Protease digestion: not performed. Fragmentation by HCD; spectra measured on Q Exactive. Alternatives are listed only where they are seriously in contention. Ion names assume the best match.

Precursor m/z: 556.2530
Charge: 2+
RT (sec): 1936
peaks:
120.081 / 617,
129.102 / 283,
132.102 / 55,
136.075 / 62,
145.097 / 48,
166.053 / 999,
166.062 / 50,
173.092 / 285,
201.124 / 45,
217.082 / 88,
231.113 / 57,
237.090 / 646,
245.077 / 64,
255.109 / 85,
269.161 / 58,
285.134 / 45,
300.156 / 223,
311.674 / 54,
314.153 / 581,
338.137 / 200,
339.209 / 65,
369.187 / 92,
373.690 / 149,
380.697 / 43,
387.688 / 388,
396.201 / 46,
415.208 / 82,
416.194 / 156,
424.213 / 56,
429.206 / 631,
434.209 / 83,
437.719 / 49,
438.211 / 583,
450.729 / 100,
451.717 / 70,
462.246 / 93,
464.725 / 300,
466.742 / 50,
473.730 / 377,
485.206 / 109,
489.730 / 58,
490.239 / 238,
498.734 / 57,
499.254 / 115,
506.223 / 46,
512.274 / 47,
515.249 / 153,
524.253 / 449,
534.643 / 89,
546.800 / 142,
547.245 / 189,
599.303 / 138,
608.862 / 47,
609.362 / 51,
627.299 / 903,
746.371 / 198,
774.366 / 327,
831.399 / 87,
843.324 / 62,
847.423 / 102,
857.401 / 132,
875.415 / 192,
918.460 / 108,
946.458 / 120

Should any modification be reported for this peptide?
Yes, it bears oxidation on M9.

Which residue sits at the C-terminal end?
Methionine (M)

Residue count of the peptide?
Its length is 9 residues.

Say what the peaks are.
y1 +M(ox) = 166.05, y2 +A = 237.09, y3 +T = 338.14, y4 +F = 485.21, y8^2 = 498.73, b4 = 490.24, b5 +H = 627.30, b5^2 = 314.15, b6 +F = 774.37, b6^2 = 387.69, b7 +T = 875.42, b7^2 = 438.21, b8 +A = 946.46, b8^2 = 473.73, y2-CH4SO = 173.09, y8-CH4SO^2 = 466.74, y8-H2O^2 = 489.73, b2-NH3 = 255.11, b7-H2O = 857.40, b7-H2O^2 = 429.21, b8-H2O^2 = 464.73, a4 = 462.25, a5 = 599.30, a6 = 746.37, a7 = 847.42, a8 = 918.46, precursor-CH4SO^2 = 524.25, precursor-H2O^2 = 547.25, int(FH) = 285.13, int(RAFH) = 512.27, immonium F = 120.08

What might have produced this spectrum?
* DRAFHFTAM(ox) (99%)

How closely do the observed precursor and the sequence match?
The computed m/z is 556.2531; the error is therefore -0.2 ppm.

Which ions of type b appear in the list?
b4, b5, b6, b7 and b8.